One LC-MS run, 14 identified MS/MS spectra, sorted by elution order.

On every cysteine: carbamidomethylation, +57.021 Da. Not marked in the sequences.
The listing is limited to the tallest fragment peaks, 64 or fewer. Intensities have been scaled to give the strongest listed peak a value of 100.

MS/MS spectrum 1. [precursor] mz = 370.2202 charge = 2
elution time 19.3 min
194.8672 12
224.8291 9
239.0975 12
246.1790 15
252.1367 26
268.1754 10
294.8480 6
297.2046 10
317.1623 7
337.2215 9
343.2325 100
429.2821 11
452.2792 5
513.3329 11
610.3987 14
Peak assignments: 246.1790 y2, 343.2325 y3, 513.3329 y5, 610.3987 y6
Call: EPAVPVK
Confidence: high, 95%
Bonds covered: 4 of 6 | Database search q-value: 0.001 | Taxon: Caulobacter vibrioides

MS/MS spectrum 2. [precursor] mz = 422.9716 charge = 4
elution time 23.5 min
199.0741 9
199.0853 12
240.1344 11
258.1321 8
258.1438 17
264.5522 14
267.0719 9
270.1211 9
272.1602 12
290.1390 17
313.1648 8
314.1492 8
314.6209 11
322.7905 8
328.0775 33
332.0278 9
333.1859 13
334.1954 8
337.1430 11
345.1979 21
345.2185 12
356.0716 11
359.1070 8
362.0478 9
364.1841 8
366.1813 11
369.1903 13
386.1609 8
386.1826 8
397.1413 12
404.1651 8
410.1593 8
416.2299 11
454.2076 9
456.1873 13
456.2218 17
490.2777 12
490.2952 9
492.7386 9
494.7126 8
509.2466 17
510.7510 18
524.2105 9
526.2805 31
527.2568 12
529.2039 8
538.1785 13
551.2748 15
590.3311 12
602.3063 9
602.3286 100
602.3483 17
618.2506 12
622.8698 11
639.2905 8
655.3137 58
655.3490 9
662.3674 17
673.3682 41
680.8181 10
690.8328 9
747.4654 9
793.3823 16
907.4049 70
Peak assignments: 366.1813 internal IDH, 454.2076 y7^2+, 509.2466 y4-17, 510.7510 y8^2+, 526.2805 y4, 551.2748 y9-18^2+, 655.3137 y5, 680.8181 y12-17^2+, 907.4049 y7
Call: IVVGSNVIDHEHVDR
Confidence: high, 90%
Bonds covered: 4 of 14 | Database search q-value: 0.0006 | Taxon: Caulobacter vibrioides

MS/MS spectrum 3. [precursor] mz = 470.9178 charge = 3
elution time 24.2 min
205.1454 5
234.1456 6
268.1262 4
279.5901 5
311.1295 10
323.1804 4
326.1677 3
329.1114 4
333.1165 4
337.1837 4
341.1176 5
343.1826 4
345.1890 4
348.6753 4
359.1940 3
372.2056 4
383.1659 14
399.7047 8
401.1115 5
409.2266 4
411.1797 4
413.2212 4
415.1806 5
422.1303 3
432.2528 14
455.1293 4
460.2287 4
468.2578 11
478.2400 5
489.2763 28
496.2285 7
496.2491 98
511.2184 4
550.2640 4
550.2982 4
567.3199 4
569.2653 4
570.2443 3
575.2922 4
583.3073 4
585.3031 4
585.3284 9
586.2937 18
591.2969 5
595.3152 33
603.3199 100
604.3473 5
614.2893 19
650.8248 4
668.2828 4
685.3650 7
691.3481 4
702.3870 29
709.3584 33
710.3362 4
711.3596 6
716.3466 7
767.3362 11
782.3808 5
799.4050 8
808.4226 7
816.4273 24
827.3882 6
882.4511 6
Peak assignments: 343.1826 y7-17^2+, 383.1659 b4, 432.2528 y4, 468.2578 a5, 478.2400 b5-18, 489.2763 y5, 496.2491 b5, 567.3199 a6, 585.3031 y6-18, 586.2937 y6-17, 595.3152 b6, 603.3199 y6, 685.3650 y7-17, 691.3481 b7-18, 702.3870 y7, 709.3584 b7, 799.4050 y8-17, 808.4226 b8, 816.4273 y8
Call: HSSALVNVNGSIGR
Confidence: very high, 99%
Bonds covered: 7 of 13 | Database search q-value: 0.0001 | Taxon: Caulobacter vibrioides

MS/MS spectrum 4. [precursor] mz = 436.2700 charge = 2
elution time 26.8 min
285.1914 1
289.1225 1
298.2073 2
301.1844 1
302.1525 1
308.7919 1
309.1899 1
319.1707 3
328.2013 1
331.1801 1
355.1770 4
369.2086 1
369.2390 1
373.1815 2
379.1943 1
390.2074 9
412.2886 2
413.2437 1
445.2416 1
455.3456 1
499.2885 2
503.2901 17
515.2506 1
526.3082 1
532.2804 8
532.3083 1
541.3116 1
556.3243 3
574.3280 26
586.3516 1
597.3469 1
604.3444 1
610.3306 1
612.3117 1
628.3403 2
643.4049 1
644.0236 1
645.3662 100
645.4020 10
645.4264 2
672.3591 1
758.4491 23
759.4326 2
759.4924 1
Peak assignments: 298.2073 b3, 319.1707 y3, 373.1815 y4-17, 390.2074 y4, 503.2901 y5, 574.3280 y6, 628.3403 y7-17, 645.3662 y7, 758.4491 y8
Call: ILAALAGSR
Confidence: very high, 99%
Bonds covered: 6 of 8 | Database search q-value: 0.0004 | Taxon: Caulobacter vibrioides

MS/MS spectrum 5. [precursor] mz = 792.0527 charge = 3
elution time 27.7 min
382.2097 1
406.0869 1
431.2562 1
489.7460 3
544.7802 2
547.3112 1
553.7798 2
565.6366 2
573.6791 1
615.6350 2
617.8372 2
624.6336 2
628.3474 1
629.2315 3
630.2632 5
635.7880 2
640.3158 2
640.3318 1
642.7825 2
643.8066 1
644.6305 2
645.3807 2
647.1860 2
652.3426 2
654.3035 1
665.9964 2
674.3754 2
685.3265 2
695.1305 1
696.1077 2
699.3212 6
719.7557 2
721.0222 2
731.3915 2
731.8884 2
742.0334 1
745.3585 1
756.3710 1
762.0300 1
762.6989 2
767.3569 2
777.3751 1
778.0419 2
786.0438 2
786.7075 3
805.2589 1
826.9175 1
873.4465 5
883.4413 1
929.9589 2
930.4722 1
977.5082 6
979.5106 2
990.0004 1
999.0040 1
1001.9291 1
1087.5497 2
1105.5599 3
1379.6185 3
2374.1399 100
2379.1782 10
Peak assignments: 544.7802 y10-17^2+, 630.2632 b5, 652.3426 y6, 665.9964 y18^3+, 699.3212 b12^2+, 731.3915 y13^2+, 731.8884 y13^2+ isotope, 767.3569 y7, 786.0438 precursor-18^3+, 929.9589 y17^2+, 977.5082 y9, 990.0004 y18-17^2+, 1087.5497 y10-18, 1105.5599 y10, 1379.6185 b12-18, 2374.1399 precursor
Call: TNYHNPADDLKQPIDYTAAAR
Confidence: high, 90%
Bonds covered: 8 of 20 | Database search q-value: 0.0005 | Taxon: Caulobacter vibrioides

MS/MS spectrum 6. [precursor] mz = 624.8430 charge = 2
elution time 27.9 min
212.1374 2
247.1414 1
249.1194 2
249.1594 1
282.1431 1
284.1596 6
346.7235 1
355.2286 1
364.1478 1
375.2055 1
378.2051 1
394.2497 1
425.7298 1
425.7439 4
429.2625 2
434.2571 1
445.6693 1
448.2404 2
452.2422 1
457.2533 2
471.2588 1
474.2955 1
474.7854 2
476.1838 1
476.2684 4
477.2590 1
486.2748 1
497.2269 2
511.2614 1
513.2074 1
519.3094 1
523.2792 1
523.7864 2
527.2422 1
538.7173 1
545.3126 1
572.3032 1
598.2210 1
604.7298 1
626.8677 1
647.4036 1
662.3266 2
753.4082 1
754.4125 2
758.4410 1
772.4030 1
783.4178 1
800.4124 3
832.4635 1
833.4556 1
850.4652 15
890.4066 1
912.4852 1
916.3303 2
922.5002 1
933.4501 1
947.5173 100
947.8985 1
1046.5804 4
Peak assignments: 284.1596 b3-18, 425.7439 y8^2+, 471.2588 internal PPYI, 477.2590 y5, 572.3032 internal PPYIT, 753.4082 y7, 754.4125 b7-18, 832.4635 y8-18, 850.4652 y8, 947.5173 y9, 1046.5804 y10
Call: TTVPPYITAGTK
Confidence: high, 90%
Bonds covered: 5 of 11 | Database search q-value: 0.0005 | Taxon: Caulobacter vibrioides

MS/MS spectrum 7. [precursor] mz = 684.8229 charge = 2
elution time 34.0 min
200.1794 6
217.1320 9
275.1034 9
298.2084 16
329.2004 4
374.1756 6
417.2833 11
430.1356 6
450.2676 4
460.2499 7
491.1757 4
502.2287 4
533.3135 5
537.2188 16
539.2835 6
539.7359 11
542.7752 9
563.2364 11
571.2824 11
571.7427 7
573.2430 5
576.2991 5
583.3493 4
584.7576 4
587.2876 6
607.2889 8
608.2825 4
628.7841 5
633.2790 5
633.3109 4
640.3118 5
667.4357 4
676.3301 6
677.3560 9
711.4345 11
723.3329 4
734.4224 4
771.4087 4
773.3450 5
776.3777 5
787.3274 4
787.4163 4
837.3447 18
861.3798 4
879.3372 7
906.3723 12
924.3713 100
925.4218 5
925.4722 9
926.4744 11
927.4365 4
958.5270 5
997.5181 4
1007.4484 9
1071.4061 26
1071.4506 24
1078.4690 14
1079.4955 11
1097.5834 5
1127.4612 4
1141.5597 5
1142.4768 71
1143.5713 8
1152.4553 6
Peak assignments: 298.2084 b3, 460.2499 y4, 563.2364 y10-17^2+, 571.7427 y10^2+, 607.2889 y5, 773.3450 y7-64, 837.3447 y7, 906.3723 y8-18, 924.3713 y8, 1007.4484 y9-64, 1071.4506 y9, 1142.4768 y10
Call: LIAFSDDM[Oxidation]DGLR
Confidence: very high, 99%
Bonds covered: 6 of 11 | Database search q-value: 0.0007 | Taxon: Caulobacter vibrioides

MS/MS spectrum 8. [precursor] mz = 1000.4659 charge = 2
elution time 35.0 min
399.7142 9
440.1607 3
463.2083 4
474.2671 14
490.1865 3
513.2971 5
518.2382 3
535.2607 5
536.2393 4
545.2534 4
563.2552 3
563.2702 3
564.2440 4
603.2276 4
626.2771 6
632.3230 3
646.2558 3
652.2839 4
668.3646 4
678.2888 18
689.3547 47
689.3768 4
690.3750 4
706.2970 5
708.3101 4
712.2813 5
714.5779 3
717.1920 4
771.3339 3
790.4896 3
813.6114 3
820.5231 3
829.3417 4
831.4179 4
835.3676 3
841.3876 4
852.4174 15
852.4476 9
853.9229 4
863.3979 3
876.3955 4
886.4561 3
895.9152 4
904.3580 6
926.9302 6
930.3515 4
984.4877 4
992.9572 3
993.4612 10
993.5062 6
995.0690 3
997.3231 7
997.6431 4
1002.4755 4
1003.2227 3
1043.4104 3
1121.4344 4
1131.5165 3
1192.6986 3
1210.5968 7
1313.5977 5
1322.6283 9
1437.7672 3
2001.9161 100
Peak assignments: 474.2671 y4, 535.2607 a5, 545.2534 b5-18, 563.2552 b5, 678.2888 b6, 689.3547 y7, 852.4174 y8, 876.3955 y17^2+, 926.9302 y18^2+, 1322.6283 y13
Call: FTAGWDGGEQVYGSADIAR
Confidence: high, 90%
Bonds covered: 7 of 18 | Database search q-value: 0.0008 | Taxon: Caulobacter vibrioides

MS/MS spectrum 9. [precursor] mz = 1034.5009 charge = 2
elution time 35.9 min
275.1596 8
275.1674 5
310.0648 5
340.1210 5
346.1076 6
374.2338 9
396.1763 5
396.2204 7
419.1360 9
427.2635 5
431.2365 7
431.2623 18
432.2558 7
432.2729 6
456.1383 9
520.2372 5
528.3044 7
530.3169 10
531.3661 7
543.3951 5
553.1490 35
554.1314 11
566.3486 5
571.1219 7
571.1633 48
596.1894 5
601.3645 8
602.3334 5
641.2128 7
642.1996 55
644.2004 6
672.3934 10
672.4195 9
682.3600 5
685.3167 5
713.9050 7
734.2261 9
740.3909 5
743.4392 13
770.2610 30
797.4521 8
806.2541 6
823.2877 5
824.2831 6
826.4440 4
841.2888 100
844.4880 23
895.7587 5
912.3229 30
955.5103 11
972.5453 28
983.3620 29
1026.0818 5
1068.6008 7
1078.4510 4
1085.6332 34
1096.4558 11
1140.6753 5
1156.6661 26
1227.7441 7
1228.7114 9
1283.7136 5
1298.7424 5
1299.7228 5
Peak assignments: 275.1674 y2, 374.2338 y3, 431.2623 y4, 456.1383 b4, 553.1490 b5-18, 554.1314 b5-17, 571.1633 b5, 601.3645 y6, 642.1996 b6, 672.3934 y7, 713.9050 y15^2+, 743.4392 y8, 770.2610 b7, 823.2877 b8-18, 824.2831 b8-17, 841.2888 b8, 844.4880 y9, 912.3229 b9, 955.5103 y10-17, 972.5453 y10, 983.3620 b10, 1068.6008 y11-17, 1078.4510 b11-18, 1085.6332 y11, 1096.4558 b11, 1156.6661 y12, 1298.7424 y14
Call: [Gln->pyro-Glu]-QDNDDAQAAALQTAAAVGVQK
Confidence: very high, 99%
Bonds covered: 15 of 20 | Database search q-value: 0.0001 | Taxon: Caulobacter vibrioides

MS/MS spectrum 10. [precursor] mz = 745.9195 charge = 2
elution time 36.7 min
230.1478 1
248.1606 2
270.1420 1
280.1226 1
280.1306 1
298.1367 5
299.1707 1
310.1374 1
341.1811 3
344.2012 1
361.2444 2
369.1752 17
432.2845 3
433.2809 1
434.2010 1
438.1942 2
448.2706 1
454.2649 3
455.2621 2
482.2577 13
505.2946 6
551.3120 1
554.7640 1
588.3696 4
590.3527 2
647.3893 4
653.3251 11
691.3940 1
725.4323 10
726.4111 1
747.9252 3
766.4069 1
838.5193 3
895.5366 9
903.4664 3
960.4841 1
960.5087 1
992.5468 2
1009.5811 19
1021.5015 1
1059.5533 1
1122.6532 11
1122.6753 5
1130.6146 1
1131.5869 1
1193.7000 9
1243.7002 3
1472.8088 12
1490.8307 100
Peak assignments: 230.1478 y2-18, 248.1606 y2, 270.1420 a3, 280.1306 b3-18, 298.1367 b3, 299.1707 internal AIN, 341.1811 a4, 361.2444 y3, 369.1752 b4, 432.2845 y4, 448.2706 y9^2+, 454.2649 a5, 482.2577 b5, 505.2946 y10^2+, 588.3696 y6, 653.3251 b7, 725.4323 y7, 766.4069 b8, 838.5193 y8, 895.5366 y9, 903.4664 b9, 960.4841 b10, 992.5468 y10-17, 1009.5811 y10, 1059.5533 b11, 1122.6532 y11, 1130.6146 b12, 1193.7000 y12, 1243.7002 b13, 1490.8307 precursor
Call: [Gln->pyro-Glu]-QSVAINGIHGVALTK
Confidence: very high, 99%
Bonds covered: 11 of 14 | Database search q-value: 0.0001 | Taxon: Caulobacter vibrioides

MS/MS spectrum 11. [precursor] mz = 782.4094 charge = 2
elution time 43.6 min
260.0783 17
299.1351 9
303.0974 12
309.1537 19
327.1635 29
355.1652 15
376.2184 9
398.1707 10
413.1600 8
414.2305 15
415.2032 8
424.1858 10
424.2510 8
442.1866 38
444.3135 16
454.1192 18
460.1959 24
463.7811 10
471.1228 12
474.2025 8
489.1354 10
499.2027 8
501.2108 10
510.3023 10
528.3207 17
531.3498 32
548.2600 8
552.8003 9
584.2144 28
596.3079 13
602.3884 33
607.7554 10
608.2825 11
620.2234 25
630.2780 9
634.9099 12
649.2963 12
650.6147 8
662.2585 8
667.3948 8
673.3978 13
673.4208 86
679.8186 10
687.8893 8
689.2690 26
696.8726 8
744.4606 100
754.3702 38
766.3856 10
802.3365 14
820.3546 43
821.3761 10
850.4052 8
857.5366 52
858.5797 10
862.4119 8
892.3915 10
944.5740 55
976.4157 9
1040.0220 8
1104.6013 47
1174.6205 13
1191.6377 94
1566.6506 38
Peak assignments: 355.1652 b4-18, 442.1866 b5-18, 444.3135 y4, 460.1959 b5, 463.7811 y10-18^2+, 531.3498 y5, 552.8003 y11^2+, 602.3884 y6, 620.2234 b6, 673.4208 y7, 689.2690 b7-18, 744.4606 y8, 802.3365 b8-18, 820.3546 b8, 857.5366 y9, 944.5740 y10, 1104.6013 y11, 1174.6205 y12-17, 1191.6377 y12
Call: GDSLSCSIAAASILAK
Confidence: very high, 99%
Bonds covered: 9 of 15 | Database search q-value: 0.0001 | Taxon: Caulobacter vibrioides

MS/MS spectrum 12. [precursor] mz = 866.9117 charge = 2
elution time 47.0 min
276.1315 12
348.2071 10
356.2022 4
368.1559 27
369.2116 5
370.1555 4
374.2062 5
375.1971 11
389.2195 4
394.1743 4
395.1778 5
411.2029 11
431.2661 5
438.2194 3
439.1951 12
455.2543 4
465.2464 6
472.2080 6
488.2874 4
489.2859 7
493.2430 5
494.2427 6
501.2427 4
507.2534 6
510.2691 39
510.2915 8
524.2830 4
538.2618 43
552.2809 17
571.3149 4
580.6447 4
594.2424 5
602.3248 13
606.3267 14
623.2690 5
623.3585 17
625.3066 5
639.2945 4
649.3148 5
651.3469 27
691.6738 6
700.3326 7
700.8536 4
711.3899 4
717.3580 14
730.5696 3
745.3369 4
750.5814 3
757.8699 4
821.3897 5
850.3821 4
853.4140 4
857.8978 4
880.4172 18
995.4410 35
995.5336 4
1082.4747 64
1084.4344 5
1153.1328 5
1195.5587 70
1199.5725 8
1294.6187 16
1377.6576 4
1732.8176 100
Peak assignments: 276.1315 internal GFA, 356.2022 y3-18, 368.1559 b3, 411.2029 a4, 431.2661 internal FAVL, 439.1951 b4, 472.2080 y4-17, 510.2691 a5, 538.2618 b5, 602.3248 y5, 623.3585 a6, 639.2945 y11-17^2+, 651.3469 b6, 700.3326 y6-17, 717.3580 y6, 853.4140 b8, 857.8978 precursor-18^2+, 880.4172 y7, 995.4410 y8, 1082.4747 y9, 1195.5587 y10, 1294.6187 y11, 1732.8176 precursor
Call: YGFAVLSDYDLDQAR
Confidence: very high, 99%
Bonds covered: 8 of 14 | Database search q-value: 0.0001 | Taxon: Caulobacter vibrioides

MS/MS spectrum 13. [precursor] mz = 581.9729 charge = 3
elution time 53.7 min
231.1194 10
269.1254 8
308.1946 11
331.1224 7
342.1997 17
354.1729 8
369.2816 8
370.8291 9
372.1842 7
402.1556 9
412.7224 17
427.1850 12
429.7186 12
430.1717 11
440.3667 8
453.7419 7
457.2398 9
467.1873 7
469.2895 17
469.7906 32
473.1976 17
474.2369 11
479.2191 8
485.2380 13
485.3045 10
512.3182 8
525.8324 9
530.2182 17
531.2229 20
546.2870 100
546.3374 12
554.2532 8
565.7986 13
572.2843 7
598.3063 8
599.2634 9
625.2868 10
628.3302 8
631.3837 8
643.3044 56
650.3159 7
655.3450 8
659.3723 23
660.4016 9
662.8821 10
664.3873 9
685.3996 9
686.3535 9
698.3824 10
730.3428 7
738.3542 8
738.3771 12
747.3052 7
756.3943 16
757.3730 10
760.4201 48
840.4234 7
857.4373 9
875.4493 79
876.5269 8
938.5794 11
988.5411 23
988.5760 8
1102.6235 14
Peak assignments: 331.1224 b4, 342.1997 internal IID, 402.1556 b5, 429.7186 y9-17^2+, 473.1976 b6, 530.2182 b7, 546.2870 y6, 625.2868 b8-18, 643.3044 b8, 659.3723 y7, 662.8821 y14-18^2+, 698.3824 y15-18^2+, 738.3771 b9-18, 756.3943 b9, 760.4201 y8, 857.4373 y9-18, 875.4493 y9, 988.5411 y10
Call: GADSAAGLIIDTIGGDGLK
Confidence: very high, 99%
Bonds covered: 10 of 18 | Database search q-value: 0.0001 | Taxon: Caulobacter vibrioides

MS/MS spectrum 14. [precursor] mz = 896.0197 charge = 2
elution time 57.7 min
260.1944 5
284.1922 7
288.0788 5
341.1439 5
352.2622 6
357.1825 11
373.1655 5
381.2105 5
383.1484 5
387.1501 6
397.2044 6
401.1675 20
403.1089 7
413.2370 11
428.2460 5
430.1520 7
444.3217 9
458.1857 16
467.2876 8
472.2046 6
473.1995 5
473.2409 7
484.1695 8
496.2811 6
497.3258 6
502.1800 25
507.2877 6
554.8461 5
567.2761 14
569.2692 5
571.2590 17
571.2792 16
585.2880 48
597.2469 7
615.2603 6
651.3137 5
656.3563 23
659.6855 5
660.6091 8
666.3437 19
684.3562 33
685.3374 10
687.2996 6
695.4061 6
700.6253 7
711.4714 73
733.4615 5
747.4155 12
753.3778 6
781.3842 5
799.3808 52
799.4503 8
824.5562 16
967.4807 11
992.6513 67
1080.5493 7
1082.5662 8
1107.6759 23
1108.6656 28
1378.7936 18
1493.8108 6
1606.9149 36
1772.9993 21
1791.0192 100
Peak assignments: 260.1944 y2, 387.1501 internal DGDV, 401.1675 internal LDGD, 413.2370 b4, 444.3217 y4, 567.2761 b6-18, 585.2880 b6, 656.3563 a7, 666.3437 b7-18, 684.3562 b7, 711.4714 y7, 747.4155 y15^2+, 781.3842 b8-18, 799.3808 b8, 824.5562 y8, 967.4807 b10, 992.6513 y10, 1080.5493 b11, 1107.6759 y11, 1378.7936 y14, 1493.8108 y15, 1606.9149 y16, 1791.0192 precursor
Call: ALLDGDVDPALPVAAILK
Confidence: very high, 99%
Bonds covered: 10 of 17 | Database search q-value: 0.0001 | Taxon: Caulobacter vibrioides

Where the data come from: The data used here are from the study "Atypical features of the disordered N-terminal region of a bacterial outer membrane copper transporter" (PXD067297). Derived from Caulobacter vibrioides NA1000. Experimental condition: strain: NA1000; medium: PYE. Digestion was done with trypsin. The spectra were recorded on timsTOF Pro.